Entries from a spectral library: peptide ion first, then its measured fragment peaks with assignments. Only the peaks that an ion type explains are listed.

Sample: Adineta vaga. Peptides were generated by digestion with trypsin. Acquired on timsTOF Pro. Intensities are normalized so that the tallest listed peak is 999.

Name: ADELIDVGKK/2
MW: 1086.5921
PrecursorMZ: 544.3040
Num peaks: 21
229.119 29 ID internal
245.076 29 DE internal
275.210 40 y2
285.193 56 VGK internal
316.116 206 b3
332.231 211 y3
342.203 26 LID internal
385.209 43 IDVG internal
401.205 49 a4
429.198 165 b4
431.299 361 y4
508.788 105 y9++
529.299 97 y5-NH3
546.327 564 y5
657.311 74 b6
659.411 999 y6
754.488 37 y7-H2O
772.497 691 y7
883.528 77 y8-H2O
901.541 321 y8
1016.563 184 y9
Estimated probability: 0.99

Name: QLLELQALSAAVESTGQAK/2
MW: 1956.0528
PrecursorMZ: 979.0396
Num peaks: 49
224.141 14 b2-H2O
242.151 54 b2
243.134 19 LE internal
338.209 84 b3-NH3
353.185 14 ELQ-H2O internal
355.233 101 b3
356.218 55 LLE internal
371.192 37 ELQ internal
403.232 63 y4
442.232 15 ELQA internal
456.282 15 a4
466.268 50 b4-H2O
467.252 157 b4-NH3
469.304 23 LLEL internal
484.277 229 b4
504.277 63 y5
569.365 66 a5
579.353 36 b5-H2O
580.337 129 b5-NH3
591.311 178 y6
597.361 250 b5
697.425 20 a6
707.410 47 b6-H2O
708.393 85 b6-NH3
720.355 275 y7
725.420 224 b6
768.465 24 a7
778.450 23 b7-H2O
779.431 229 b7-NH3
796.458 268 b7
819.421 186 y8
890.457 319 y9
909.539 188 b8
961.497 237 y10
996.574 72 b9
1048.528 588 y11
1049.600 42 b10-H2O
1067.608 55 b10
1138.648 49 b11
1143.607 17 y12-H2O
1161.611 304 y12
1232.648 271 y13
1237.725 19 b12
1360.706 140 y14
1456.756 17 y15-NH3
1473.799 76 y15
1602.827 17 y16
1715.917 76 y17
1957.062 999 p
Estimated probability: 0.99

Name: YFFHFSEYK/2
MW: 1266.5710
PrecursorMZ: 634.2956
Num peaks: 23
283.145 226 a2
292.164 34 y2-H2O
310.176 123 y2
311.141 78 b2
346.142 38 FSE-H2O internal
364.149 30 FSE internal
421.212 31 y3-H2O
432.204 86 FFH internal
458.209 70 b3
501.211 99 HFSE internal
519.238 55 FHFS internal
526.253 177 y4
673.321 517 y5
792.373 34 y6-H2O
810.378 501 y6
829.378 42 b6
930.419 36 a7
940.401 103 b7-H2O
957.449 520 y7
958.412 226 b7
1104.519 501 y8
1121.463 32 b8
1267.575 999 p
Estimated probability: 0.99